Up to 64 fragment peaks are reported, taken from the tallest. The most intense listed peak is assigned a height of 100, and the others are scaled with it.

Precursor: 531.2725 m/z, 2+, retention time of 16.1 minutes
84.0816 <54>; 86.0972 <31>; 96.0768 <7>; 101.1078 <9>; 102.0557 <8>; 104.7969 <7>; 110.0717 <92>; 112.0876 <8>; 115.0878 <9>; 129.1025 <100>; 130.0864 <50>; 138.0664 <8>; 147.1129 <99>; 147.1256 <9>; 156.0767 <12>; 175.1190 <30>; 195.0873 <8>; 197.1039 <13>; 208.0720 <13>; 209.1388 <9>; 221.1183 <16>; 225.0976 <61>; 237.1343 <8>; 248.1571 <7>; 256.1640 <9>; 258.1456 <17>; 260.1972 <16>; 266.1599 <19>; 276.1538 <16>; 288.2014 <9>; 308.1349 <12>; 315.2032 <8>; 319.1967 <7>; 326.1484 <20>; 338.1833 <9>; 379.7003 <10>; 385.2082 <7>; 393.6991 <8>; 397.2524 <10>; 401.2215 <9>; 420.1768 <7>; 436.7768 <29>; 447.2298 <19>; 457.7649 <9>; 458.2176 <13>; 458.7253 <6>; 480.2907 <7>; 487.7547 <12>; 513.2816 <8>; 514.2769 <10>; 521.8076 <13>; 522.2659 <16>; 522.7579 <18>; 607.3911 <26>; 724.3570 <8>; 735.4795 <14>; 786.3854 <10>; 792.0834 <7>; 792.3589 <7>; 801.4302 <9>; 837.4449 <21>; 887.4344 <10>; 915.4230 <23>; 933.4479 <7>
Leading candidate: SHLREYEK
How sure: 98%
Other contenders: n/a
Modifications: none; Theoretical neutral mass: 1060.5302 Da; Source protein: Intron Large complex component GCFC2 (GCFC2, P16383); Location: 288-295; Neutral mass: 1060.530 Da; Order taken from the database: R4-Y6
Ion assignments: 147.1129 is y1, 276.1538 is y2, 724.3570 is y5, 837.4449 is y6, 487.7547 is y7²⁺, 225.0976 is b2, 338.1833 is b3, 786.3854 is b6, 393.6991 is b6²⁺, 915.4230 is b7, 458.2176 is b7²⁺, 129.1025 is y1-H2O, 130.0864 is y1-NH3, 258.1456 is y2-H2O, 197.1039 is a2, 887.4344 is a7, 522.2659 is precursor-H2O²⁺, 522.7579 is precursor-NH3²⁺, 84.0816 is immonium K-NH3, 86.0972 is immonium L/I, 101.1078 is immonium K, 102.0557 is immonium E, 110.0717 is immonium H, 112.0876 is immonium R-NH3

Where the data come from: Biological source: Homo sapiens. Enzyme used for proteolysis: trypsin. MS2 spectra: HCD, acquired on Q Exactive HF-X.